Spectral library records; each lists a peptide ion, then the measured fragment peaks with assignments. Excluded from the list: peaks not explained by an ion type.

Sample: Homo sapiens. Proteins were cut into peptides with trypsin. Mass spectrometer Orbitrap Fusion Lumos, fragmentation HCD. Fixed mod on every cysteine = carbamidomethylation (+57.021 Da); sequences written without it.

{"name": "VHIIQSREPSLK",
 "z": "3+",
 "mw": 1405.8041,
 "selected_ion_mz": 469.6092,
 "moz": [129.102, 130.086, 147.113, 185.092, 199.181, 209.140, 223.156, 227.176, 237.135, 242.151, 242.186, 251.151, 260.198, 332.210, 350.220, 364.235, 426.273, 436.587, 444.283, 463.303, 463.759, 464.250, 472.763, 482.273, 485.285, 492.295, 501.241, 520.300, 529.304, 555.316, 565.311, 574.318, 576.844, 585.846, 654.376, 816.451, 926.506, 927.493, 944.516, 1040.580, 1042.589, 1057.600, 1129.613, 1147.614, 1170.681],
 "relInt": [410, 395, 436, 18, 335, 285, 431, 89, 999, 28, 33, 307, 121, 23, 235, 46, 30, 733, 190, 23, 22, 31, 119, 64, 25, 18, 25, 32, 434, 31, 33, 68, 21, 473, 81, 222, 80, 126, 431, 30, 47, 228, 19, 28, 29],
 "ann": ["y1-18", "y1-17", "y1", "int PS", "int II-28", "a2", "int HI-28", "int II", "b2", "int IQ", "y2-18", "int HI", "y2", "b3-18", "b3", "int HII", "y4-18", "y11(3+)", "y4", "b4", "y8-18(2+)", "y8-17(2+)", "y8(2+)", "b8(2+)", "int IQSR", "int HIIQ", "int QSRE", "y9-18(2+)", "y9(2+)", "y5-18", "b10-18(2+)", "b10(2+)", "y10-18(2+)", "y10(2+)", "y11(2+)", "y7", "y8-18", "y8-17", "y8", "y9-17", "b9-18", "y9", "b10-18", "b10", "y10"]}
Chance of being right: 99%

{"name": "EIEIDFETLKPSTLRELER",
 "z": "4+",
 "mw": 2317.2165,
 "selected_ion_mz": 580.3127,
 "moz": [175.119, 201.124, 213.088, 215.140, 225.124, 229.119, 231.099, 235.108, 242.187, 243.135, 249.124, 263.104, 277.119, 340.152, 354.168, 358.162, 360.157, 372.179, 376.189, 378.168, 392.146, 417.246, 481.618, 493.193, 505.232, 524.632, 542.294, 550.809, 573.655, 611.997, 614.856, 649.692, 671.399, 692.707, 693.041, 712.912, 713.411, 721.922, 777.440, 786.444, 851.466, 859.978, 908.481, 917.492, 1083.581, 1100.609],
 "relInt": [158, 31, 71, 999, 303, 79, 31, 353, 46, 181, 61, 178, 109, 146, 123, 60, 45, 28, 31, 64, 121, 46, 153, 74, 39, 170, 37, 876, 430, 883, 568, 282, 414, 71, 137, 38, 52, 928, 87, 617, 45, 277, 52, 532, 122, 62],
 "ann": ["y1", "int ID-28", "int ET-18", "a2", "b2-18", "int ID", "int ET", "int DF-28", "int LK", "b2", "int FE-28", "int DF", "int FE", "int EID-18", "b3-18", "int EID", "int FET-18", "b3", "int IDF", "int FET", "int DFE", "y3", "y12(3+)", "int DFET", "int EIDF", "y13(3+)", "y9-17(2+)", "y9(2+)", "y14(3+)", "y15(3+)", "y10(2+)", "y16(3+)", "y11(2+)", "y17(3+)", "y17(3+) iso1", "y12-18(2+)", "y12-17(2+)", "y12(2+)", "y13-18(2+)", "y13(2+)", "y14-17(2+)", "y14(2+)", "y15-18(2+)", "y15(2+)", "y9-17", "y9"]}
Chance of being right: 99%